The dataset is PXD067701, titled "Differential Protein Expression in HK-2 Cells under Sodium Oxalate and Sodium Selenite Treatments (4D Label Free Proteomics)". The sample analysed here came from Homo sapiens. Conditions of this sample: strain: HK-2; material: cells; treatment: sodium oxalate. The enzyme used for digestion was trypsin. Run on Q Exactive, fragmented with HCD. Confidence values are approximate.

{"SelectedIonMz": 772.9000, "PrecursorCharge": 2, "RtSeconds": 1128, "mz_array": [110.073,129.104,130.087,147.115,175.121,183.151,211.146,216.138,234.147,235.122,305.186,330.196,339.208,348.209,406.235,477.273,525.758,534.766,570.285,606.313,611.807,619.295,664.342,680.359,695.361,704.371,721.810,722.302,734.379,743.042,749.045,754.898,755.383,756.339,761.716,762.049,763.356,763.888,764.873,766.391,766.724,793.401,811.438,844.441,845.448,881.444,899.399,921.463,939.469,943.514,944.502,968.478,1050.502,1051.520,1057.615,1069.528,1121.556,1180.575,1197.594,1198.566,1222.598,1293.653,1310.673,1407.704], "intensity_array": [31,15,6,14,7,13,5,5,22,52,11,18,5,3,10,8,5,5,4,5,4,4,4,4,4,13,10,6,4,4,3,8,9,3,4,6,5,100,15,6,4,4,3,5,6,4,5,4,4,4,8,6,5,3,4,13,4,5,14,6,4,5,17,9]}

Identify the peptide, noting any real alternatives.
HPIQTSFQEATASK 99%

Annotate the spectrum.
imm. H at 110.073 | y1-H2O at 129.104 | y1-NH3 at 130.087 | y1 at 147.115 | internal PI-CO at 183.151 | internal PI at 211.146 | y2-H2O at 216.138 | y2 at 234.147 | b2 at 235.122 | y3 at 305.186 | b3-H2O at 330.196 | internal PIQ at 339.208 | b3 at 348.209 | y4 at 406.235 | y5 at 477.273 | b9-H2O++ at 525.758 | b9++ at 534.766 | b10++ at 570.285 | y6 at 606.313 | b11-H2O++ at 611.807 | b6 at 664.342 | y13-H2O++ at 695.361 | y13++ at 704.371 | y7 at 734.379 | precursor-H2O++ at 763.888 | b7-H2O at 793.401 | y8 at 881.444 | b8-H2O at 921.463 | b8 at 939.469 | y9 at 968.478 | b9-H2O at 1050.502 | y10-H2O at 1051.520 | y10 at 1069.528 | b10-H2O at 1121.556 | y11-NH3 at 1180.575 | y11 at 1197.594 | b11-H2O at 1222.598 | y12-NH3 at 1293.653 | y12 at 1310.673

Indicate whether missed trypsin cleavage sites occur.
No.

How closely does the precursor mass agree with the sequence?
Calculated m/z: 772.8888; error: +14.5 ppm.